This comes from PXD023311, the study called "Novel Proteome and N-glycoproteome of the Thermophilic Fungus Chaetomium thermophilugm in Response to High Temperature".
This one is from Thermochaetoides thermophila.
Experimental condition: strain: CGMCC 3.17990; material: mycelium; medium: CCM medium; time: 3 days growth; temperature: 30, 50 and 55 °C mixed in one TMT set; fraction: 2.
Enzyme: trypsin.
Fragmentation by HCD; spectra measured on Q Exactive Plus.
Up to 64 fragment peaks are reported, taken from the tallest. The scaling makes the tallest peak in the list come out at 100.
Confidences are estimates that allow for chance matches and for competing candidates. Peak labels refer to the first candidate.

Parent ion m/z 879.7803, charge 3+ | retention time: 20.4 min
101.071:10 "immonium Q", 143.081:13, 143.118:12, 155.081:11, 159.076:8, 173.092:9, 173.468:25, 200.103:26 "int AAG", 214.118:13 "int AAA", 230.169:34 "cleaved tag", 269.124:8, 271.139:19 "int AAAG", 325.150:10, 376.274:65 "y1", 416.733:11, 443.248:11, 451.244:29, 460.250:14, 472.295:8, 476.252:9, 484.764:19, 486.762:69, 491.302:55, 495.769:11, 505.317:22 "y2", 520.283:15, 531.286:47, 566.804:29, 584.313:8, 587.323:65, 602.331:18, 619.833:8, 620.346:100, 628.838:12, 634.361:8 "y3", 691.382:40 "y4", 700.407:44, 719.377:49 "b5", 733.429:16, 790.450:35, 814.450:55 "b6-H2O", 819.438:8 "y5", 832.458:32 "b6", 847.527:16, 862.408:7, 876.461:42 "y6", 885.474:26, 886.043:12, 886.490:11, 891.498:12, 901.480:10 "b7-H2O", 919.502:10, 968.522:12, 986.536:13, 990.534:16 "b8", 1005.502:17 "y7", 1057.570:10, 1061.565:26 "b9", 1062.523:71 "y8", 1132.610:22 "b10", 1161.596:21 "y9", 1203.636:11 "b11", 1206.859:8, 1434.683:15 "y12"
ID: [TMT6plex]-STDSVISAAAAGSEVGEGQGEEK[TMT6plex]
Estimated confidence: 0.99
Chemical formula: C103[13C]8H183N27[15N]2O44 | Error: +0.3 ppm | Backbone bonds with an ion: 15 of 22 | Protein's organism: Chaetomium thermophilum | Observed mass: 2636.319 Da | Order not shown by the fragments: S1-V5, S7-A8, G12-E14